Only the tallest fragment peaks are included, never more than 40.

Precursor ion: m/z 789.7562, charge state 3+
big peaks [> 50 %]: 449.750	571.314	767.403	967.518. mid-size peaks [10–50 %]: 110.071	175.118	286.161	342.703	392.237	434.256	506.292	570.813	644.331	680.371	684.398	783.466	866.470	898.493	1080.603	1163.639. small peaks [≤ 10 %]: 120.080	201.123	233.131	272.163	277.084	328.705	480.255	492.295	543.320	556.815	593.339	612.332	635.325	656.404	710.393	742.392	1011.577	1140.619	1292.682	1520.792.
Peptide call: [TMTpro]-EHIVDLEM[Oxidation]LTVSSIGTFR (prob. 0.99)
Elemental formula: C98[13C]7H172N24[15N]2O33S
Error: -0.4 ppm
Share of listed intensity explained: 95%
Backbone bonds with an ion: 15 of 17
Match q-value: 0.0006
Source protein: EGF-containing fibulin-like extracellular matrix protein 1 (EFEMP1, Q12805)
Organism: Homo sapiens
Neutral mass: 2366.247 Da
Order taken from the database: G15-F17
Peak identities: {"110.071": "imm. H", "120.080": "imm. F", "175.118": "y1", "201.123": "internal-TV", "277.084": "internal-EM[Oxidation]", "286.161": "b2^2", "342.703": "b3^2", "392.237": "b4^2", "434.256": "b1", "449.750": "b5^2", "480.255": "y4", "506.292": "b6^2", "543.320": "a2", "570.813": "b7^2", "571.314": "b2", "593.339": "y5", "635.325": "b8-H2O^2", "644.331": "b8^2", "656.404": "a3", "680.371": "y6", "684.398": "b3", "742.392": "b10-H2O^2", "767.403": "y7", "783.466": "b4", "866.470": "y8", "898.493": "b5", "967.518": "y9", "1011.577": "b6", "1080.603": "y10", "1140.619": "b7", "1163.639": "y11-CH4SO", "1292.682": "y12-CH4SO", "1520.792": "y14-CH4SO"}

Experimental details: In terms of species, the sample is from Homo sapiens. Digestion: trypsin. Fragmentation by HCD; spectra measured on Orbitrap Exploris 480.